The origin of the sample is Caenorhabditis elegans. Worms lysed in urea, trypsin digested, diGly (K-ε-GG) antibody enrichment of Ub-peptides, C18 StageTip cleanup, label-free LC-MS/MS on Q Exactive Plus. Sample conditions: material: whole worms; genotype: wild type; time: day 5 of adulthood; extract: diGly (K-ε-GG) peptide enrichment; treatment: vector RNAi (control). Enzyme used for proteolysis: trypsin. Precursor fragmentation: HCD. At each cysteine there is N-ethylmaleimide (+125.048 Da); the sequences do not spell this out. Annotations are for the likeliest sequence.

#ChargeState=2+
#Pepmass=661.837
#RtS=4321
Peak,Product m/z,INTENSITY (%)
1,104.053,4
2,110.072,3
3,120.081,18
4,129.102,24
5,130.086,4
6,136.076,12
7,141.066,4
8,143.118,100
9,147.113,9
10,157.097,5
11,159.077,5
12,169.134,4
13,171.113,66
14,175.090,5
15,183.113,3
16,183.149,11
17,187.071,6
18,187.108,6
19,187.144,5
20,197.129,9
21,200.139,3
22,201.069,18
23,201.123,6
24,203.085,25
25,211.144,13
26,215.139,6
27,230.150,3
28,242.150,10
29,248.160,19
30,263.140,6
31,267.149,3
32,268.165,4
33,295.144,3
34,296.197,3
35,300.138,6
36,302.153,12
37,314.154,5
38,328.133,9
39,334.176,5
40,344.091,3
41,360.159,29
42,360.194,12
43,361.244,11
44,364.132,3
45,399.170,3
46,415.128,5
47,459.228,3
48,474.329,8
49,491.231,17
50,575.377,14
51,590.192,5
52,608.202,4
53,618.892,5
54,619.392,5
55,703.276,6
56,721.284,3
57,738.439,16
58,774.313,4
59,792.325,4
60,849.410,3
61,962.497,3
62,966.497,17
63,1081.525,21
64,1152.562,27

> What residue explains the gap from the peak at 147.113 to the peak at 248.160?
The peaks are 101.047 apart, matching threonine (T) with residue mass 101.048.

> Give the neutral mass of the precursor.
Neutral mass: 1321.659 Da; formula: (m/z − 1.00728) × 2.

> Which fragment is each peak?
- y1 +K, 147.113
- y2 +T, 248.160
- y3 +I, 361.244
- y4 +L, 474.329
- y5 +T, 575.377
- y6 +Y, 738.439
- y7 +C, 966.497
- y8 +D, 1081.525
- y9 +A, 1152.562
- b2 +GL, 171.113
- b3 +A, 242.150
- y1-H2O, 129.102
- y1-NH3, 130.086
- y2-H2O, 230.150
- a2, 143.118
- internal AD-CO, 159.077
- internal AD, 187.071
- internal TL-CO, 187.144
- internal TL-H2O, 197.129
- internal TL, 215.139
- internal DC, 344.091
- internal ADC, 415.128
- internal DCYT, 608.202
- Y immonium, 136.076

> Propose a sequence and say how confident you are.
GLADCYTLITK
Posterior probability: 99%
Next best: none close

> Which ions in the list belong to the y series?
y1, y2, y3, y4, y5, y6, y7, y8 and y9.

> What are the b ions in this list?
b2 and b3.

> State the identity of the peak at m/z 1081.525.
m/z 1081.525 is assigned as y8, that is, the last 8 residues (DCYTLITK), charge 1+.